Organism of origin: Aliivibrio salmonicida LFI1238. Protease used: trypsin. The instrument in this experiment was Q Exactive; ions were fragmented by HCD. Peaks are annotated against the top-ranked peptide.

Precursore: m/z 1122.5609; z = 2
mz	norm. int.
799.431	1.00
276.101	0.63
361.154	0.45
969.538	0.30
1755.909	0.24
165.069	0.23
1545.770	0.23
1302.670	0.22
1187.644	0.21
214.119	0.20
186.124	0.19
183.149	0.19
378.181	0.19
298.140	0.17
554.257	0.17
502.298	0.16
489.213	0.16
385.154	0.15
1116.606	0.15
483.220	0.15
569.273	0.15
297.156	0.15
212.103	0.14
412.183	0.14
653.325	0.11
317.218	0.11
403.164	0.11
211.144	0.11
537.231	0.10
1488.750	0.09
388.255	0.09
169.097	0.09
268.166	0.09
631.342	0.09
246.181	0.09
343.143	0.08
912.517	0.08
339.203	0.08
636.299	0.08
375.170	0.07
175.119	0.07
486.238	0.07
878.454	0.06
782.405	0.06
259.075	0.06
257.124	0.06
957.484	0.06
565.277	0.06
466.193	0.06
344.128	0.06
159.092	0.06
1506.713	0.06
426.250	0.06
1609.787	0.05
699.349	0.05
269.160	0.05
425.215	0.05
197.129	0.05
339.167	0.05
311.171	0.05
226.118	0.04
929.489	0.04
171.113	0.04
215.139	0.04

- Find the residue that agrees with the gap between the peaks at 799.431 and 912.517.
  The spacing comes out at 113.086. That corresponds to leucine or isoleucine (L/I), residue mass 113.084.

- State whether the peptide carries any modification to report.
  Affirmative: oxidation on M3.

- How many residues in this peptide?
  Residues: 21.

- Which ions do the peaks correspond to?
  246.181 y2+ +VK, 317.218 y3+ +A, 388.255 y4+ +A, 502.298 y5+ +N, 631.342 y6+ +E, 799.431 y8+ +PA, 912.517 y9+ +L, 969.538 y10+ +G, 1116.606 y11+ +F, 1187.644 y12+ +A, 1302.670 y13+ +D, 1488.750 y14+ +W, 1545.770 y15+ +G, 1755.909 y17+ +PI, 878.454 y17++, 214.119 b2+ +NV, 361.154 b3+ +M[+15.9949], 489.213 b4+ +Q, 699.349 b6+ +PI, 782.405 y8-NH3+, 297.156 b3-CH4SO+, 343.143 b3-H2O+, 344.128 b3-NH3+, 425.215 b4-CH4SO+, 186.124 a2+, 169.097 int. PA, 171.113 int. IG, 183.149 int. PI-CO, 211.144 int. PI, 226.118 int. QP, 257.124 int. NAA, 268.166 int. PIG, 276.101 int. M[+15.9949]Q, 298.140 int. PAE, 339.203 int. QPI, 375.170 int. VM[+15.9949]Q, 412.183 int. PAEN, 483.220 int. PAENA, 486.238 int. M[+15.9949]QPI, 554.257 int. PAENAA, 569.273 int. PIGWD, 159.092 W immonium

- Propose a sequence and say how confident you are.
  NVM[+15.9949]QPIGWDAFGLPAENAAVK
Confidence: 99%

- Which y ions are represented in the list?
  y2, y3, y4, y5, y6, y8, y9, y10, y11, y12, y13, y14, y15 and y17.

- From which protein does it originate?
  Leucine--tRNA ligase (leuS, B6EIN2), residues 72 to 92.